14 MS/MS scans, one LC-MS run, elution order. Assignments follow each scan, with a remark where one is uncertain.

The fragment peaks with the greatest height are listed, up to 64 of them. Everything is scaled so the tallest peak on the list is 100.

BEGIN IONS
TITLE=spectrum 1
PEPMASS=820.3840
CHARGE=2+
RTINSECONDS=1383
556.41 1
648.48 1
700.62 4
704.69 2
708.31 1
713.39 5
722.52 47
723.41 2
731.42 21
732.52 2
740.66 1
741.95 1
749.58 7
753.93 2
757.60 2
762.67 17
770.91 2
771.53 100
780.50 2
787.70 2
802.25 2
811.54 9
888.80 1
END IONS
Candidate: [+229.1629]-RTS[+79.9663]S[+79.9663]GGGGGTGK[+229.1629]
Match confidence: 0.50
Not ruled out: [+229.1629]-RT[+79.9663]SS[+79.9663]GGGGGTGK[+229.1629] [0.25]; [+229.1629]-RT[+79.9663]S[+79.9663]SGGGGGTGK[+229.1629] [0.05]
Neutral mass: 1638.753 Da
Labelled peaks (first sequence): y7 762.67; b3-H3PO4 556.41; b5-H3PO4 780.50; prec-H3PO4²⁺ 771.53; prec-H2O²⁺ 811.54

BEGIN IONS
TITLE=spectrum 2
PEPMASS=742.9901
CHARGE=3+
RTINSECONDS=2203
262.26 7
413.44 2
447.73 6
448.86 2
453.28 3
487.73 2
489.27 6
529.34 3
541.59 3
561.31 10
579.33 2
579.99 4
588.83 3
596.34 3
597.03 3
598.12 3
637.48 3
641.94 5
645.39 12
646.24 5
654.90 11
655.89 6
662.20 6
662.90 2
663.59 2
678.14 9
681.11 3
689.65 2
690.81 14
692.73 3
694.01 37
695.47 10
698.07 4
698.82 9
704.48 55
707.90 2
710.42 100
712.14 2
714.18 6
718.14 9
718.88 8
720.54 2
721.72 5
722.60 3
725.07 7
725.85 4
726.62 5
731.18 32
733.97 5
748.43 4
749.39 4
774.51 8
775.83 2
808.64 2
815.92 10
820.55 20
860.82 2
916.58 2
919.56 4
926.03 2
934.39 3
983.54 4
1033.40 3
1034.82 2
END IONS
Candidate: [+229.1629]-RQSS[+79.9663]GS[+79.9663]TTNVASTPSDSR
Match confidence: 0.35
Not ruled out: [+229.1629]-RQS[+79.9663]SGS[+79.9663]TTNVASTPSDSR [0.35]
Neutral mass: 2225.948 Da
Labelled peaks (first sequence): y2 262.26; y5 561.31; y7 749.39; y8 820.55; y9 919.56; b9²⁺ 654.90; b10²⁺ 704.48; b15²⁺ 926.03; b16²⁺ 983.54; y6-NH3 645.39; b6-H3PO4²⁺ 447.73; b10-H2O²⁺ 695.47; b11-H3PO4²⁺ 690.81; b12-H2O²⁺ 774.51; prec-H3PO4³⁺ 710.42; y6-NH3 M+1 646.24

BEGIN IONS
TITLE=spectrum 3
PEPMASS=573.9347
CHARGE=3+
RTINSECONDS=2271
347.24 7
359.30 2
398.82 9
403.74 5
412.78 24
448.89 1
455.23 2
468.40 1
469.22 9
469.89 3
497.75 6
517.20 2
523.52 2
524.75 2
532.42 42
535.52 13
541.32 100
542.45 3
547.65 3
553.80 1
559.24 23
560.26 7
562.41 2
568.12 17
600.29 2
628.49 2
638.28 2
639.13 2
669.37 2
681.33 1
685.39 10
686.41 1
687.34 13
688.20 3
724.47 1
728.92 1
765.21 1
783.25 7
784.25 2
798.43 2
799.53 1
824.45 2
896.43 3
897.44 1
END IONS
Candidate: [+229.1629]-EPGSSHLGS[+79.9663]PDTAR
Match confidence: 0.99
Bond coverage: 5 of 13; Organism: Mus musculus; Neutral mass: 1718.782 Da
Labelled peaks: y3 347.24; y5 559.24; y7 783.25; y8 896.43; b6 824.45; b6²⁺ 412.78; b7²⁺ 469.22; b8²⁺ 497.75; y7-H3PO4 685.39; y8-H3PO4 798.43; b9-H3PO4²⁺ 532.42; b5 or b11²⁺ 687.34; prec-H3PO4³⁺ 541.32; prec-H2O³⁺ 568.12; y5 M+1 560.26; y7-H3PO4 M+1 686.41; y7 M+1 784.25; y8-H3PO4 M+1 799.53; y8 M+1 897.44

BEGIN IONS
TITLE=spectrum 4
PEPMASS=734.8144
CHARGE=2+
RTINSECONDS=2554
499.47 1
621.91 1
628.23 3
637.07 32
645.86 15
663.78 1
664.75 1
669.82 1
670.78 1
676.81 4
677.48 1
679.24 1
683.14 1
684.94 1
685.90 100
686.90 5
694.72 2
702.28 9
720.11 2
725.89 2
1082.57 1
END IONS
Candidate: [+229.1629]-LRS[+79.9663]SMS[+79.9663]ENR
Match confidence: 0.35
Not ruled out: [+229.1629]-LRSS[+79.9663]MS[+79.9663]ENR [0.30]; [+229.1629]-LRS[+79.9663]S[+79.9663]MSENR [0.25]
Organism: Mus musculus; Neutral mass: 1467.614 Da
Labelled peaks (first sequence): b7-H3PO4 1082.57; prec-H3PO4²⁺ 685.90; prec-H2O²⁺ 725.89

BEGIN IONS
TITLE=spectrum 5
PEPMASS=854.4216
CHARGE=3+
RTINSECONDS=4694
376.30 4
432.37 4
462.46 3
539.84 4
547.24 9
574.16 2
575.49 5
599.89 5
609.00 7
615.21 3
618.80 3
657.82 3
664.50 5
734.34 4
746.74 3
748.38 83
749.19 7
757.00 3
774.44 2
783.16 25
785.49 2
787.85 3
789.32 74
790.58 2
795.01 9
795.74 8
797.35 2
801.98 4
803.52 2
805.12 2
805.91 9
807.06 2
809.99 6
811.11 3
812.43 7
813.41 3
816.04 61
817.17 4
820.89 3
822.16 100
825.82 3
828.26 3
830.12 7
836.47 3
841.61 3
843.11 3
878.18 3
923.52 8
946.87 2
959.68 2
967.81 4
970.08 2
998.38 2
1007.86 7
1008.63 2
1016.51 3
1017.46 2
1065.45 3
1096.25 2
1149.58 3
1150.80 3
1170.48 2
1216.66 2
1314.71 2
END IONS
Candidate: [+229.1629]-SDDSK[+229.1629]SS[+79.9663]S[+79.9663]PEPVTHLK[+229.1629]
Match confidence: 0.40
Not ruled out: [+229.1629]-SDDSK[+229.1629]S[+79.9663]SS[+79.9663]PEPVTHLK[+229.1629] [0.20]; [+229.1629]-SDDSK[+229.1629]S[+79.9663]S[+79.9663]SPEPVTHLK[+229.1629] [0.10]; [+229.1629]-SDDS[+79.9663]K[+229.1629]SSS[+79.9663]PEPVTHLK[+229.1629] [0.10]
Organism: Mus musculus; Neutral mass: 2560.243 Da
Labelled peaks (first sequence): y1 376.30; y6 923.52; y8 1149.58; y8²⁺ 575.49; b2 432.37; b3 547.24; y14-H3PO4²⁺ 1016.51; b8-H3PO4 1314.71; b8-H3PO4²⁺ 657.82; prec-H3PO4³⁺ 822.16

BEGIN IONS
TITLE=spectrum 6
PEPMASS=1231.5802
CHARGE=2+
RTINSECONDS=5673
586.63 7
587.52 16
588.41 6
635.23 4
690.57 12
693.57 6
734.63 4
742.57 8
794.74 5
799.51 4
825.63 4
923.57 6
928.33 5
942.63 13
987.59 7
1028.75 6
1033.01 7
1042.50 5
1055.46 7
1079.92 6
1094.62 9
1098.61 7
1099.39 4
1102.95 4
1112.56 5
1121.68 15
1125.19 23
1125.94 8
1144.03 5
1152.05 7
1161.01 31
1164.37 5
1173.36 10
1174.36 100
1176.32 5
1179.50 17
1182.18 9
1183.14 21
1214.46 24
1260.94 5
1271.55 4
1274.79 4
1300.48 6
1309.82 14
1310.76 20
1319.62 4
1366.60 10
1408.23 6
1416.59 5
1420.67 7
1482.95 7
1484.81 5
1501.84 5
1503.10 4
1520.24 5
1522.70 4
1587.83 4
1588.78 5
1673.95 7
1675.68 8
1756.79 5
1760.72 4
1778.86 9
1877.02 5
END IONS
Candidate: [+229.1629]-K[+229.1629]PASVSPTT[+79.9663]PTS[+79.9663]PTEGEAS
Match confidence: 0.50
Not ruled out: [+229.1629]-K[+229.1629]PASVSPTT[+79.9663]PT[+79.9663]SPTEGEAS [0.15]; [+229.1629]-K[+229.1629]PASVSPT[+79.9663]TPTS[+79.9663]PTEGEAS [0.15]
Neutral mass: 2461.146 Da
Labelled peaks (first sequence): y7 690.57; y10 1055.46; y17 1778.86; b1 587.52; b6 1028.75; b7 1125.94; b18²⁺ 1179.50; y12-H2O 1319.62; y13-H2O 1416.59; y15-H3PO4 1522.70; y17-H2O 1760.72; b4-NH3 825.63; b9-H3PO4 1309.82; b17-H3PO4²⁺ 1094.62; b1 M+1 588.41

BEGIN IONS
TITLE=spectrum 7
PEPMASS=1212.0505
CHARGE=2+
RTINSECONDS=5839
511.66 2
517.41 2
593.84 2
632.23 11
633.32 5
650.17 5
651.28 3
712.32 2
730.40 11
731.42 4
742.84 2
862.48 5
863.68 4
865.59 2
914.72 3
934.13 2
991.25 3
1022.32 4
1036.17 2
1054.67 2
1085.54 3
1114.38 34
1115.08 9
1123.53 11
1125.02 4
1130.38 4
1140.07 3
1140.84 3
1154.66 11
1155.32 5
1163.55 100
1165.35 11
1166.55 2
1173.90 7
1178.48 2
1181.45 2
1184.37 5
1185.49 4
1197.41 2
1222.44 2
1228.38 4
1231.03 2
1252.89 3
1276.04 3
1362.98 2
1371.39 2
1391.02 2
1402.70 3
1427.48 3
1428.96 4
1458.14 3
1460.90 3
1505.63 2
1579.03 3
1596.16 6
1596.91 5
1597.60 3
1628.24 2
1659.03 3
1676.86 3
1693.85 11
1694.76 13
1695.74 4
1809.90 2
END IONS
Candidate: [+229.1629]-S[+79.9663]MSDPK[+229.1629]PLS[+79.9663]PTADESSR
Match confidence: 0.55
Not ruled out: [+229.1629]-SMS[+79.9663]DPK[+229.1629]PLS[+79.9663]PTADESSR [0.25]
Neutral mass: 2422.086 Da
Labelled peaks (first sequence): y8 862.48; y12 1596.91; y13 1693.85; b4 730.40; b10 1659.03; y13-NH3 1676.86; b3-H3PO4 517.41; b4-H3PO4 632.23; b4-H2O 712.32; prec-H3PO4²⁺ 1163.55; b4-H3PO4 M+1 633.32; b4 M+1 731.42; y13 M+1 1694.76

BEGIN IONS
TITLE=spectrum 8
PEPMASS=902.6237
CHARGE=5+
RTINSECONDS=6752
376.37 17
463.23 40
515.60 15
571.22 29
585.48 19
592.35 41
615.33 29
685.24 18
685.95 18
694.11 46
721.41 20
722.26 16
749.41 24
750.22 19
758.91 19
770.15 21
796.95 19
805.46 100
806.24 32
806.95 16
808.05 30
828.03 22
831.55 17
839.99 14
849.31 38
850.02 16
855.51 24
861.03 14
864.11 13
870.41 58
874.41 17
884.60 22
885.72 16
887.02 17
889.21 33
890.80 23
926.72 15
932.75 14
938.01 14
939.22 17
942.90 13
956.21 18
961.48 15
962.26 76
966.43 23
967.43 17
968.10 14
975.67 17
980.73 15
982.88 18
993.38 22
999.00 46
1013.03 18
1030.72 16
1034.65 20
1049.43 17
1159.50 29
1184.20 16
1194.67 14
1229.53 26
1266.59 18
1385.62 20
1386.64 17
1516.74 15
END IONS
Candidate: [+229.1629]-NIQQDNSEAGTQPQVQTDGQQTSQSPPS[+79.9663]PELTSEESK[+229.1629]
Match confidence: 0.50
Not ruled out: [+229.1629]-NIQQDNSEAGTQPQVQTDGQQTSQSPPSPELTS[+79.9663]EESK[+229.1629] [0.15]; [+229.1629]-NIQQDNSEAGTQPQVQTDGQQTSQSPPSPELT[+79.9663]SEESK[+229.1629] [0.15]
Organism: Mus musculus; Neutral mass: 4508.082 Da
Labelled peaks (first sequence): y1 376.37; y2 463.23; y3 592.35; y4 721.41; y12²⁺ 805.46; y13²⁺ 849.31; y23²⁺ 1385.62; b3 585.48; b9 1229.53; y14-H3PO4²⁺ 864.11

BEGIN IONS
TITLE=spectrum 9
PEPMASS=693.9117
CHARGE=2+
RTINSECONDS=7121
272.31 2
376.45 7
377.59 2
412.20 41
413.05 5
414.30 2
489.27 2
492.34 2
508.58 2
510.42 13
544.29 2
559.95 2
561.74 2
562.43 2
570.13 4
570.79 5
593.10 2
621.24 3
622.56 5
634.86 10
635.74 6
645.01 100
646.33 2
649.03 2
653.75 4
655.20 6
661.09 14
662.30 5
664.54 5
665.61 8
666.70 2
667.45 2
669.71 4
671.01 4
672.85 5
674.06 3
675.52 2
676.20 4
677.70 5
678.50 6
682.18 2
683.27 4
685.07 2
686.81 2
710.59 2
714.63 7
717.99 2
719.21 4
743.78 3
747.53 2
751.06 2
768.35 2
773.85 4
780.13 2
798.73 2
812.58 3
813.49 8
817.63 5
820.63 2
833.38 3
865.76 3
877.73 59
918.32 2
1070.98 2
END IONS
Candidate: [+229.1629]-LS[+79.9663]PPLPPK[+229.1629]
Match confidence: 0.90
Bond coverage: 3 of 7; Organism: Mus musculus; Neutral mass: 1385.809 Da
Labelled peaks: y1 376.45; y6 877.73; b2 510.42; b5 817.63; y4-H2O 665.61; prec-H3PO4²⁺ 645.01; prec-H2O²⁺ 685.07; y1 M+1 377.59; y4-H2O M+1 666.70

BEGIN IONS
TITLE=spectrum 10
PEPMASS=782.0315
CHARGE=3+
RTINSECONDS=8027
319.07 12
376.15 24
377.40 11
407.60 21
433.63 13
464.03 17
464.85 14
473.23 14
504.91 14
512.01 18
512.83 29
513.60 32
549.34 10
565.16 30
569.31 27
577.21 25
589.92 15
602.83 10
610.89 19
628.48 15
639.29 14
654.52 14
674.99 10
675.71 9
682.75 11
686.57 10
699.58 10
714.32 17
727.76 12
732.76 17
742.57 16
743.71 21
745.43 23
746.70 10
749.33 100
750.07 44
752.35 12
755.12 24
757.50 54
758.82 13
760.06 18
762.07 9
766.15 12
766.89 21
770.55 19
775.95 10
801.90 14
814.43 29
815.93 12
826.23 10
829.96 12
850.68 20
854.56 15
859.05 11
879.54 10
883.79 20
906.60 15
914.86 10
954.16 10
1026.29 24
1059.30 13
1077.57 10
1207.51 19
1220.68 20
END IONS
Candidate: [+229.1629]-SPSGGAAGPLLT[+79.9663]PSQS[+79.9663]LDGSR
Match confidence: 0.55
Not ruled out: [+229.1629]-SPSGGAAGPLLT[+79.9663]PSQSLDGS[+79.9663]R [0.30]; [+229.1629]-SPSGGAAGPLLT[+79.9663]PS[+79.9663]QSLDGSR [0.05]
Organism: Mus musculus; Neutral mass: 2343.073 Da
Labelled peaks (first sequence): y3 319.07; y6 714.32; y9 1026.29; y10 1207.51; y13²⁺ 766.15; y15²⁺ 829.96; b6 686.57; b7 757.50; b8 814.43; b10²⁺ 512.83; b11²⁺ 569.31; b15²⁺ 815.93; b12-H3PO4 1220.68; b12-H3PO4²⁺ 610.89; b15-H3PO4²⁺ 766.89; b16-H3PO4²⁺ 850.68; a3 473.23; prec-H3PO4³⁺ 749.33

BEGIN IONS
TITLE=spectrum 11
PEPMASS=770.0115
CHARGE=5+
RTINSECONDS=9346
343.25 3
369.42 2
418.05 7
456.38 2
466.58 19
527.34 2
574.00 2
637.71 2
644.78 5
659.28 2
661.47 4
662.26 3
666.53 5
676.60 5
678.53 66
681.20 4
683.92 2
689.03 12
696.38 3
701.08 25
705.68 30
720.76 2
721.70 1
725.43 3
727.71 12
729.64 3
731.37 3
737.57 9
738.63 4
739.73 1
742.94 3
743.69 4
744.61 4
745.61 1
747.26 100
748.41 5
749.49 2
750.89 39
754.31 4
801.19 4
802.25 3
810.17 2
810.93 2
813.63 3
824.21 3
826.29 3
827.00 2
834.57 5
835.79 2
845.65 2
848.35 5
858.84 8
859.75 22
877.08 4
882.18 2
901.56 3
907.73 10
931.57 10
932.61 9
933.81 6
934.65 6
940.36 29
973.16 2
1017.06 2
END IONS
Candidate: [+229.1629]-LPPGK[+229.1629]PGVGDVSRPFS[+79.9663]PPIHSSS[+79.9663]PPPIAPLAR
Match confidence: 0.35
Not ruled out: [+229.1629]-LPPGK[+229.1629]PGVGDVSRPFSPPIHS[+79.9663]SS[+79.9663]PPPIAPLAR [0.10]; [+229.1629]-LPPGK[+229.1629]PGVGDVSRPFS[+79.9663]PPIHS[+79.9663]SSPPPIAPLAR [0.10]; [+229.1629]-LPPGK[+229.1629]PGVGDVSRPFSPPIHSS[+79.9663]S[+79.9663]PPPIAPLAR [0.10]
Neutral mass: 3845.021 Da
Labelled peaks (first sequence): y5 527.34; y7 737.57; y8 834.57; y9 931.57; y9²⁺ 466.58; y13²⁺ 705.68; b1 343.25; b10²⁺ 689.03; b16-H3PO4³⁺ 678.53; prec-H3PO4⁵⁺ 750.89

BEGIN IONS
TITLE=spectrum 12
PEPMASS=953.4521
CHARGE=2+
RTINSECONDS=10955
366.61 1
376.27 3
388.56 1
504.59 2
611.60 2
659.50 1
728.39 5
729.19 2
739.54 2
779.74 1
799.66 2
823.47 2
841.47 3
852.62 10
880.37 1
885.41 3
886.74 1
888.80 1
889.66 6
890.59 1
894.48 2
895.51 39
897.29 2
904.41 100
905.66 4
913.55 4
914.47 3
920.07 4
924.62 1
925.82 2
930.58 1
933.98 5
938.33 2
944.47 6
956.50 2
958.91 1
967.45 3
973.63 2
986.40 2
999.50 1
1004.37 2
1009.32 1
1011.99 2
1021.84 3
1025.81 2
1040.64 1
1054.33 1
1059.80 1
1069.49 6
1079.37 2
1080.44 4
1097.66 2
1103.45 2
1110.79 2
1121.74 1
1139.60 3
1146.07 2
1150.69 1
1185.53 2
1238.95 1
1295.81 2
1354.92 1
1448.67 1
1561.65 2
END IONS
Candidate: [+229.1629]-DLNSS[+79.9663]IDLQSFMAR
Match confidence: 0.85
Not ruled out: [+229.1629]-DLNS[+79.9663]SIDLQSFMAR [0.15]
Bond coverage: 4 of 13; Organism: Mus musculus; Neutral mass: 1904.890 Da
Labelled peaks (first sequence): y5 611.60; y6 739.54; y7 852.62; y8 967.45; b5-H3PO4 728.39; b6-H3PO4 841.47; b8-H3PO4 1069.49; prec-H3PO4²⁺ 904.41

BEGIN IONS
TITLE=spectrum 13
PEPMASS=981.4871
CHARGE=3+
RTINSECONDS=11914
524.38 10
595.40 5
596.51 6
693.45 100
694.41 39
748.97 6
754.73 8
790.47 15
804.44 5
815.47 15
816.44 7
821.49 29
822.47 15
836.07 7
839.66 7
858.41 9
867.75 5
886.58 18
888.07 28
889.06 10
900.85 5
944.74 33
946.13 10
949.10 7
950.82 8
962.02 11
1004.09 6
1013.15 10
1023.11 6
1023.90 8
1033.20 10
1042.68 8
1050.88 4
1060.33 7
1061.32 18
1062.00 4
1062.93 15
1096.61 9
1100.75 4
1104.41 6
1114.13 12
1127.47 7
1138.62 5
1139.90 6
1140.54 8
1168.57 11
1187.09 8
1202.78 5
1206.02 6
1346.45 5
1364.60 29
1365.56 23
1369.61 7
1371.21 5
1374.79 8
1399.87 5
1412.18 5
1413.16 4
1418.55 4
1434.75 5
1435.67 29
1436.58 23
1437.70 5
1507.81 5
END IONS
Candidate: [+229.1629]-TFC[+57.0215]GT[+79.9663]PDYIAPEIIAYQPYGK[+229.1629]
Match confidence: 0.55
Not ruled out: [+229.1629]-TFC[+57.0215]GTPDY[+79.9663]IAPEIIAYQPYGK[+229.1629] [0.25]; [+229.1629]-T[+79.9663]FC[+57.0215]GTPDYIAPEIIAYQPYGK[+229.1629] [0.05]
Neutral mass: 2941.439 Da
Labelled peaks (first sequence): y3 596.51; y4 693.45; y5 821.49; y8 1168.57; y11 1507.81; b9 1364.60; b10 1435.67; b13²⁺ 888.07; b14²⁺ 944.74; b16²⁺ 1061.32; y5-NH3 804.44; b5-H2O 858.41; b11-H3PO4 1434.75; y4 M+1 694.41; y5 M+1 822.47; b9 M+1 1365.56; b10 M+1 1436.58

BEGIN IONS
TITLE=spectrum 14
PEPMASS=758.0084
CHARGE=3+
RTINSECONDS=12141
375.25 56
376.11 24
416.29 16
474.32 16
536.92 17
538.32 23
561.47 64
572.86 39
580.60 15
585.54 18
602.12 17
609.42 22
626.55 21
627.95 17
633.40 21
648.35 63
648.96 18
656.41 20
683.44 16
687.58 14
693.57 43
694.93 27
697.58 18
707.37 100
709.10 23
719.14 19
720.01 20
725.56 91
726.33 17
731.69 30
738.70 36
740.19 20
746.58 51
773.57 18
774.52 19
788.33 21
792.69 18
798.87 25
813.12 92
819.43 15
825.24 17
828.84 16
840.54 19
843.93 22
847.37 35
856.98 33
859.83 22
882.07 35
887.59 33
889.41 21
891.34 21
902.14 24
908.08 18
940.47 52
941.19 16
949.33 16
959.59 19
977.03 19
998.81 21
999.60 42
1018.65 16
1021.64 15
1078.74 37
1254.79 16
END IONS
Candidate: [+229.1629]-SSSS[+79.9663]QGS[+79.9663]LMEQISSVVTR
Match confidence: 0.15
Not ruled out: [+229.1629]-SSS[+79.9663]SQGS[+79.9663]LMEQISSVVTR [0.15]; [+229.1629]-SS[+79.9663]SSQGS[+79.9663]LMEQISSVVTR [0.15]; [+229.1629]-SS[+79.9663]SS[+79.9663]QGSLMEQISSVVTR [0.10]
Neutral mass: 2271.003 Da
Labelled peaks (first sequence): y3 375.25; y4 474.32; y5 561.47; y6 648.35; y8 889.41; y9 1018.65; b9²⁺ 627.95; b12²⁺ 813.12; b15²⁺ 949.33; b16²⁺ 998.81; y13-H3PO4²⁺ 694.93; b10-H2O²⁺ 683.44; b11-H3PO4²⁺ 707.37; b13-H2O²⁺ 847.37; b15-H2O²⁺ 940.47; prec-H3PO4³⁺ 725.56

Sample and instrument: The origin of the sample is Mus musculus. The study asks how striatal RasGRP1 contributes to L-DOPA-induced dyskinesia in a 6-hydroxydopamine lesioned mouse model of Parkinson disease. Striatum from wild type and RasGRP1 knockout mice treated with L-DOPA was analysed by TMT-labelled phosphoproteomics, with both genotypes multiplexed in each plex. Recorded for this sample: material: striatum; treatment: L-DOPA; extract: phosphopeptide enrichment (Fe-NTA). Proteins were cut into peptides with trypsin. The measurements used Orbitrap Fusion as the mass spectrometer and CID for fragmentation. Low-resolution MS/MS; allow 0.5 m/z on fragment masses.